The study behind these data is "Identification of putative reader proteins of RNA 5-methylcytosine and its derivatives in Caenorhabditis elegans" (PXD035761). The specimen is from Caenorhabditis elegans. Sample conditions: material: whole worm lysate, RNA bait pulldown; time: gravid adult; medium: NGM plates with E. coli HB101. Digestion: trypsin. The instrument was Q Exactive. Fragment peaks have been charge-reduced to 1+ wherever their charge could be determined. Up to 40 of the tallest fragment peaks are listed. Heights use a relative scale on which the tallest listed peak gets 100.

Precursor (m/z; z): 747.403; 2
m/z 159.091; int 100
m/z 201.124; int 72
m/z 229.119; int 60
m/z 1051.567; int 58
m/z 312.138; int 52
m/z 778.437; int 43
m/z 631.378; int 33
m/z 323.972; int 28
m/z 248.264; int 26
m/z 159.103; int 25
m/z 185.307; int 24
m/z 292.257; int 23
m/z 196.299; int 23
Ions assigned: 631.38 = y6; 778.44 = y7; 1051.57 = y9; 229.12 = b2; 201.12 = a2; 159.09 = imm W
First choice: EVLTSWFSLGNLK (strong)
Formula: C70H108N16O20
Explained intensity: 65%
Bonds covered: 4 of 12
Species: Caenorhabditis elegans